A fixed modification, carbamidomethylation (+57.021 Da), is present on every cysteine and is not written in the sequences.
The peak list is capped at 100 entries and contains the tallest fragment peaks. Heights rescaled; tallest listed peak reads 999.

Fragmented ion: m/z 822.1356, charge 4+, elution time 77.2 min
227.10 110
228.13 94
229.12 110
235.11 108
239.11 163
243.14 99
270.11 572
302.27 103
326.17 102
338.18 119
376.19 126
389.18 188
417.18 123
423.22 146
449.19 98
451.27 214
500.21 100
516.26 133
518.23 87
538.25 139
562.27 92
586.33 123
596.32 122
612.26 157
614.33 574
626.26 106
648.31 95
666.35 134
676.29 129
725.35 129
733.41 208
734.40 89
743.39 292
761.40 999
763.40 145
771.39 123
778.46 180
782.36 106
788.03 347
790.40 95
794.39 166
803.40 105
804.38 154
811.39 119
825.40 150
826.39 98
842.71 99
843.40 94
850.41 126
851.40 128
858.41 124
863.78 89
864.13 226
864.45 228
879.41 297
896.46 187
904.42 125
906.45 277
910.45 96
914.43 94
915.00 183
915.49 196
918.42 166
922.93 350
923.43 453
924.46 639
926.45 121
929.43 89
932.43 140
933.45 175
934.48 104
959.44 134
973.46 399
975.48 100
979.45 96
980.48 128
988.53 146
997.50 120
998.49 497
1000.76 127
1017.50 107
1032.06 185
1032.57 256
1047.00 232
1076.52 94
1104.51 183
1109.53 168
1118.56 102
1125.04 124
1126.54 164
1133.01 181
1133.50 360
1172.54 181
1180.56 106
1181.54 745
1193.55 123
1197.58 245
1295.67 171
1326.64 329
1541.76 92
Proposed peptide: HTVLYFYPGDFTSGCTIEAQGFQKDFEK - firm
Modified residues: only the fixed ones
Intensity explained: 55%
Protein match: thioredoxin-dependent peroxiredoxin (Esi_0015_0018, D8LFG4)
Species: Ectocarpus siliculosus
Precursor neutral mass: 3284.513 Da
Order taken from the database: H1-T2, G14-I17, G21-Q23, F26-K28
Assigned peaks: 423.22 -> y3, 538.25 -> y4, 666.35 -> y5, 998.49 -> y8, 1126.54 -> y9, 376.19 -> y9+++, 1197.58 -> y10, 1326.64 -> y11, 879.41 -> y15++, 922.93 -> y16++, 973.46 -> y17++, 1047.00 -> y18++, 1104.51 -> y19++, 1133.01 -> y20++, 1181.54 -> y21++, 788.03 -> y21+++, 239.11 -> b2, 338.18 -> b3, 451.27 -> b4, 614.33 -> b5, 761.40 -> b6, 924.46 -> b7, 1193.55 -> b10, 980.48 -> y8-H2O, 1109.53 -> y9-NH3, 1180.56 -> y10-NH3, 1172.54 -> y21-H2O++, 596.32 -> b5-H2O, 743.39 -> b6-H2O, 906.45 -> b7-H2O, 586.33 -> a5, 733.41 -> a6, 243.14 -> internal IE, 270.11 -> internal PGD, 417.18 -> internal PGDF, 923.43 -> y16++ iso1

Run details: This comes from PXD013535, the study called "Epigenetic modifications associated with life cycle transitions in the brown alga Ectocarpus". The sample analysed here came from Ectocarpus siliculosus. The sample: strain: Ec32; material: histones from isolated nuclei; extract: acid-extracted histones, SDS-PAGE gel band, protease digest. Proteolytic enzyme: trypsin. Fragmentation was carried out by HCD, with Q Exactive HF-X as the instrument.